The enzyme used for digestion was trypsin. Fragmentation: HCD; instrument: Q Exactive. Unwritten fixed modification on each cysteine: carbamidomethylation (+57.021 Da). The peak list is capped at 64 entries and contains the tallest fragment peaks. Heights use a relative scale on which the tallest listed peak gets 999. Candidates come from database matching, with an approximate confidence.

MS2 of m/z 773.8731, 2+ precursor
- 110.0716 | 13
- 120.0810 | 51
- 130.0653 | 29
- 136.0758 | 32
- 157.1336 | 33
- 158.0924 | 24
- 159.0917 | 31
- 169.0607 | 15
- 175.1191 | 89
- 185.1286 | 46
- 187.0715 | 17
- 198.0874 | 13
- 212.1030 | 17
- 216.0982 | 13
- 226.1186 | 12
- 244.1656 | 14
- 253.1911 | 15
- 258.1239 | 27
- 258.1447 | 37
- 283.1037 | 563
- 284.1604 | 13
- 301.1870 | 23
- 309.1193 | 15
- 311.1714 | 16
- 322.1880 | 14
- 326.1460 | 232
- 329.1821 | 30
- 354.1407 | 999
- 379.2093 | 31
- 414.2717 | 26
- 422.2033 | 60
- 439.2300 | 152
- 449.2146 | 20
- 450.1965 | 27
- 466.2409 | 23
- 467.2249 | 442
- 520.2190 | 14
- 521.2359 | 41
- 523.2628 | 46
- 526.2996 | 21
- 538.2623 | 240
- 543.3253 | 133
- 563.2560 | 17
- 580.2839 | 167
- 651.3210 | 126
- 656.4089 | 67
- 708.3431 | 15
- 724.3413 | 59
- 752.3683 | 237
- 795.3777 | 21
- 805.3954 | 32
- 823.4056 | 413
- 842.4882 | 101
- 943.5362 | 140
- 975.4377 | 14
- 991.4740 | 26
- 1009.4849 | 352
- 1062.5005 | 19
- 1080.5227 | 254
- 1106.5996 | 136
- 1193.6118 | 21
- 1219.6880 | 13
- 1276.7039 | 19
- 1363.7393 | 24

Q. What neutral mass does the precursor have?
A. The neutral mass is 1545.732 Da, from (m/z − 1.00728) × 2.

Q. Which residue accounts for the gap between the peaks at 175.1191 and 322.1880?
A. It works out to 147.0689, which fits phenylalanine (F) (residue mass 147.0684).

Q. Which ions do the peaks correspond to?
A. 175.12 (y1 +R), 322.19 (y2 +F), 379.21 (y3 +G), 466.24 (y4 +S), 523.26 (y5 +G), 580.28 (y6 +G), 651.32 (y7 +A), 752.37 (y8 +T), 823.41 (y9 +A), 1009.48 (y10 +W), 1080.52 (y11 +A), 1193.61 (y12 +L), 169.06 (b2 +(-17.03)-QG), 283.10 (b3 +N), 354.14 (b4 +A), 467.22 (b5 +L), 538.26 (b6 +A), 724.34 (b7 +W), 795.38 (b8 +A), 158.09 (y1-NH3), 563.26 (y6-NH3), 805.40 (y9-H2O), 991.47 (y10-H2O), 449.21 (b5-H2O), 450.20 (b5-NH3), 521.24 (b6-NH3), 326.15 (a4), 439.23 (a5), 157.13 (internal-AL-CO), 185.13 (internal-AL), 258.12 (internal-AW), 120.08 (immonium F), 159.09 (immonium W)

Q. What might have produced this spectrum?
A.
1) (-17.03)-QGNALAWATAGGSGFR | almost certain, 99%

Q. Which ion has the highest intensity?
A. The ion at m/z 354.1407 is b4, corresponding to the first 4 residues (QGNA), charge 1+.

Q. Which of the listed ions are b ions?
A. b2, b3, b4, b5, b6, b7 and b8.